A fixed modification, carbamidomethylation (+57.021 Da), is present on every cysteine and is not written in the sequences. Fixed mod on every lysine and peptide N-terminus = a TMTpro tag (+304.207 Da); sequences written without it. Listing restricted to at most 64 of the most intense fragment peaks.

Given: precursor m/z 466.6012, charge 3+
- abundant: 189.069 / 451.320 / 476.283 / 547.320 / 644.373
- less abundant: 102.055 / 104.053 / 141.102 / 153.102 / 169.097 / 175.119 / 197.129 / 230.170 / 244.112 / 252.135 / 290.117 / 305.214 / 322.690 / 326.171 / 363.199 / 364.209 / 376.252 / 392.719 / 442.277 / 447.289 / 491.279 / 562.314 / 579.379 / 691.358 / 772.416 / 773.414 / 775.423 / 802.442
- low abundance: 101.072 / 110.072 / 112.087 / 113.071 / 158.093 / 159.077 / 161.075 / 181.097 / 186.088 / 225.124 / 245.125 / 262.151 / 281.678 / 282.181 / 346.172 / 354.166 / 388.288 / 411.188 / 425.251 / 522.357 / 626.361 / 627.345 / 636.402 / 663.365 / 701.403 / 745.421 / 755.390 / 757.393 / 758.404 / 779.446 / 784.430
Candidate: AADEAGQK
Estimated probability: 90%
Calculated monoisotopic mass: 1396.7807 Da | Precursor mass error: +0.7 ppm | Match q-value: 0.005 | Measured neutral mass: 1396.782 Da | Order taken from the database: none
Matched peaks:
  101.072 imm(Q)
  102.055 imm(E)
  281.678 y2-NH3++
  305.214 cleaved tag
  376.252 b1
  447.289 b2
  451.320 y1
  562.314 b3
  579.379 y2
  636.402 y3
  663.365 a4
  691.358 b4

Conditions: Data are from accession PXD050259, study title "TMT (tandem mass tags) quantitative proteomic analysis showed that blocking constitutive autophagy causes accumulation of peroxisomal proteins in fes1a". organism=Arabidopsis thaliana. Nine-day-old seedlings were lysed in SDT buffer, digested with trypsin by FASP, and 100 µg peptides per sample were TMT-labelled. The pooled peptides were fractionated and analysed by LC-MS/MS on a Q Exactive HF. Protein cleavage by trypsin. Spectra were recorded on Q Exactive HF using HCD fragmentation.